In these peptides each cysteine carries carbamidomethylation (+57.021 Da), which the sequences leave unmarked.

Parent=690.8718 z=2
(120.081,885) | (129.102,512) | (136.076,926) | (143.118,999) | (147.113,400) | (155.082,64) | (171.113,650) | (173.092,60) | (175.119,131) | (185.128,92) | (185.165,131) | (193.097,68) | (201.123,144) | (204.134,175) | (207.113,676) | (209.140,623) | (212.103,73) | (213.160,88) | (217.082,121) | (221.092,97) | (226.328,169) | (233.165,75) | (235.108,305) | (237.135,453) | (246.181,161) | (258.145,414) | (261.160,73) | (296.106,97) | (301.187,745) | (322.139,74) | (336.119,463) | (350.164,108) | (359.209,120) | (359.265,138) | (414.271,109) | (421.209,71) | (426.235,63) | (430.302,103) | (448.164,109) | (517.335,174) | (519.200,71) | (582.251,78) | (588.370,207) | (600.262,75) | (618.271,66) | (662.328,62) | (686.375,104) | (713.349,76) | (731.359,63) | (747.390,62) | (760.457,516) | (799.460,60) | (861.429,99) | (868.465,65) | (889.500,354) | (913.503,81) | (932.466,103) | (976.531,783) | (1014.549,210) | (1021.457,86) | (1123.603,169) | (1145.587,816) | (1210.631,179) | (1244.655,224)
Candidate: GLSFSEATASALVK (0.99)
Modifications: none
Formula: C61H101N15O21
Theoretical neutral mass: 1379.7296 Da
Precursor error: -0.4 ppm
Cleavages seen: 11 of 13
Neutral mass: 1379.729 Da
Residues the ladder does not order: G1-L2, A7-T8
Annotation:
mz,ion
120.08,imm. F
129.10,y1-H2O
143.12,a2
147.11,y1
171.11,b2
246.18,y2
258.15,b3
322.14,internal-SFS
359.27,y3
430.30,y4
517.34,y5
588.37,y6
760.46,y8
889.50,y9
976.53,y10
1123.60,y11
1210.63,y12
Apparently also in the isolation window: YGDLANWM(ox)IPGK, charge 2, m/z 690.83; its peaks: y2 204.13, b2 221.09, y3 301.19, b3 336.12, y4 414.27, y6 747.39, y7 861.43, y8 932.47

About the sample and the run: The sample was taken from Rattus norvegicus. Conditions of this sample: strain: Brown Norway; material: visual cortex; treatment: orchiectomy. The protease here was trypsin. Data acquired on Orbitrap Exploris 480.